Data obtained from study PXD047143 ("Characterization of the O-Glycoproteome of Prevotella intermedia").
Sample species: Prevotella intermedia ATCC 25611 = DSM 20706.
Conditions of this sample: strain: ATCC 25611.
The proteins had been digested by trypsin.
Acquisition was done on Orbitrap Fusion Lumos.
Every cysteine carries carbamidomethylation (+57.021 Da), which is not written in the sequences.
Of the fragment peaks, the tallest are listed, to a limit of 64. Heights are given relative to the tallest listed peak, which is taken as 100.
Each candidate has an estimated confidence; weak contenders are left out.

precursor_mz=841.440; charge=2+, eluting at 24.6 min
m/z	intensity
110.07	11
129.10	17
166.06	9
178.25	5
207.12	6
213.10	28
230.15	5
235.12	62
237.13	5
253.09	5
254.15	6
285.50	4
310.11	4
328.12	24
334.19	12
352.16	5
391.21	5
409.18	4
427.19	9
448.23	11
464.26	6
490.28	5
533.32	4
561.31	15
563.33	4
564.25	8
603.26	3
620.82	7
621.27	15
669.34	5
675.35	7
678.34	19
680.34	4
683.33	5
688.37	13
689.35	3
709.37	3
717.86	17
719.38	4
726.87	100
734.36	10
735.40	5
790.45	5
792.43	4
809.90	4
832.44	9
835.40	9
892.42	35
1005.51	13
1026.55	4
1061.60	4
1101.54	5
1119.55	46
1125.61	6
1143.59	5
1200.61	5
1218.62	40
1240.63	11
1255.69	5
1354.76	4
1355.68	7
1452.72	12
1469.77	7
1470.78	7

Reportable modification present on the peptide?
No modifications to list.

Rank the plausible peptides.
TKPHVNIGTIGHVDHG - 99%

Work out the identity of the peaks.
{"110.07": "immonium H", "207.12": "int PH-CO", "213.10": "y2", "230.15": "b2", "235.12": "int PH", "237.13": "int HV", "253.09": "int DH", "310.11": "y3-H2O", "328.12": "y3", "334.19": "int PHV", "352.16": "int HVD", "409.18": "y4-H2O", "427.19": "y4", "448.23": "int PHVN", "464.26": "b4", "561.31": "int PHVNI", "563.33": "b5", "564.25": "y5", "603.26": "y6-H2O", "621.27": "y6", "669.34": "y13-H2O++", "678.34": "y13++", "717.86": "y14-H2O++", "726.87": "y14++", "734.36": "y7", "735.40": "b14++", "790.45": "b7", "832.44": "precursor-H2O++", "835.40": "y8", "892.42": "y9", "1005.51": "y10", "1061.60": "b10", "1101.54": "y11-H2O", "1119.55": "y11", "1200.61": "y12-H2O", "1218.62": "y12", "1255.69": "b12", "1354.76": "b13", "1355.68": "y13", "1452.72": "y14", "1469.77": "b14", "1470.78": "b14 M+1"}

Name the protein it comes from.
Elongation factor Tu (tuf, A0A2G9IHV0), residues 9 to 24.

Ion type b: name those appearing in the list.
b2, b4, b5, b7, b10, b12, b13 and b14.

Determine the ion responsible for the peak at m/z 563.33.
The signal at m/z 563.33 is annotated b5: the first 5 residues (TKPHV), charge 1+.

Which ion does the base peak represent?
Assignment for m/z 726.87: y14++, i.e. the last 14 residues (PHVNIGTIGHVDHG), charge 2+.